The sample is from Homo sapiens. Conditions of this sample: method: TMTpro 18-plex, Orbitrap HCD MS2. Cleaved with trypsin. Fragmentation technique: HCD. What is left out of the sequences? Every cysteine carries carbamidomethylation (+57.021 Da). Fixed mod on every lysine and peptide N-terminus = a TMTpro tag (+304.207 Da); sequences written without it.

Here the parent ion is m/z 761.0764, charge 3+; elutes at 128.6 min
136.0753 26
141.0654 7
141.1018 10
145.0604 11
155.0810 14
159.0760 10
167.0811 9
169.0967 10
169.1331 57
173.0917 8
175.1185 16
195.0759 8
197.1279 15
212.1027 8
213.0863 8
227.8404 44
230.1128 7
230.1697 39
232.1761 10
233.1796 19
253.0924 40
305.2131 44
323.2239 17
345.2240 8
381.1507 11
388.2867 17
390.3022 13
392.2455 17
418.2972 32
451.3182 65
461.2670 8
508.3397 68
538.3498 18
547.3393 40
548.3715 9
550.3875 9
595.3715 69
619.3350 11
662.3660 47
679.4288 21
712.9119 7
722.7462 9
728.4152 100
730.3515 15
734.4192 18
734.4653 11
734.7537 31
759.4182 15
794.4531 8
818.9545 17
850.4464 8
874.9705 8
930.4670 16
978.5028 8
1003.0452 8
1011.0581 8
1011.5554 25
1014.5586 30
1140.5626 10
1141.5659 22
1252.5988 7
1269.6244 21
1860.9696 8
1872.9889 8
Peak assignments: whole tag = 305.2131 | a_1 = 390.3022 | b_1 = 418.2972 | y_1 = 451.3182 | b_2 = 547.3393 | y_2 = 550.3875 | y_3 = 679.4288 | y_7-H3PO4^2 = 712.9119 | precursor-H3PO4^3 = 728.4152 | b_4 = 759.4182 | y_4 = 794.4531 | y_9-H3PO4^2 = 818.9545
Candidate: IEPDS[Phospho]EKDEVK, probability 99%
Molecular formula: C78[13C]21H165N16[15N]6O35P
Monoisotopic mass: 2280.2072 Da
Precursor error: +0.1 ppm
Explained intensity: 28%
Bonds covered: 7 of 10
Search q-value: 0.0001
Source protein: Nucleosome-remodeling factor subunit BPTF (BPTF, Q12830)
Position in protein: 1089-1099
Taxon: Homo sapiens
Measured neutral mass: 2280.207 Da